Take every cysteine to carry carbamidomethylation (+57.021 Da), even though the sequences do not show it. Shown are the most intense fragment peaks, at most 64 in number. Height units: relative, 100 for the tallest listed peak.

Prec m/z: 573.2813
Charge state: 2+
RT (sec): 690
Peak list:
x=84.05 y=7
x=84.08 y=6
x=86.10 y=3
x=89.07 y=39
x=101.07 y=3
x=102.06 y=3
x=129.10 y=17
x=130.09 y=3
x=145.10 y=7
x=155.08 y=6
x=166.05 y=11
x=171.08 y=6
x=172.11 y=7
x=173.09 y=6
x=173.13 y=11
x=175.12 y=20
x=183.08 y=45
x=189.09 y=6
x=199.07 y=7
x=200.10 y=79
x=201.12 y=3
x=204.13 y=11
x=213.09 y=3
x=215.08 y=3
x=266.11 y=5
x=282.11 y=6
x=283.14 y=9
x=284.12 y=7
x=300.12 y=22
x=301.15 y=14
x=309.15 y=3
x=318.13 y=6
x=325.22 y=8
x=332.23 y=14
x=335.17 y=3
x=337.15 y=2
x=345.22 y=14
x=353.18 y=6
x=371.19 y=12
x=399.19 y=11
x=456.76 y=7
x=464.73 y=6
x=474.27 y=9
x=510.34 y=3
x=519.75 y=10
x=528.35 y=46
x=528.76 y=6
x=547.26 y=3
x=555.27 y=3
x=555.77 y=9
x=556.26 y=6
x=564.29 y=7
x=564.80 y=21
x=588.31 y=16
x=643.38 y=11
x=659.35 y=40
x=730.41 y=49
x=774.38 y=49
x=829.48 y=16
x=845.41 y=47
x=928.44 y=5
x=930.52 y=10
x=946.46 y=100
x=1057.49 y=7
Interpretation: AQTADANEAVR (near certain)
Modifications: none
Elemental formula: C45H76N16O19
Explained intensity: 54%
Bonds covered: 8 of 10
From protein: Cytochrome bc1 complex cytochrome c subunit (qcrC, Q0RFJ2)
Position in protein: 84-94
Species: Frankia alni
Precursor neutral mass: 1144.548 Da
Peptide ends: one end was not made by the enzyme
Assignments: 946.46: y9, 200.10: b2, 774.38: y7, 845.41: y8, 183.08: b2-NH3, 659.35: y6, 175.12: y1, 588.31: y5, 301.15: b3, 345.22: y3, 283.14: b3-H2O, 474.27: y4, 284.12: b3-NH3, 172.11: a2, 84.05: imm E-H2O, 145.10: TA-CO internal, 1057.49: y10-NH3, 173.09: TA internal, 528.76: y10-H2O^2, 155.08: TA-H2O internal, 464.73: y9-H2O^2, 102.06: imm E, 101.07: imm Q

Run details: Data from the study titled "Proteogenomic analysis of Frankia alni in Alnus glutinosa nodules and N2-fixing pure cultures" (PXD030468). Biological source: Frankia alni. Sample conditions: strain: ACN14a. The sample was digested using trypsin. Instrument used: Q Exactive HF.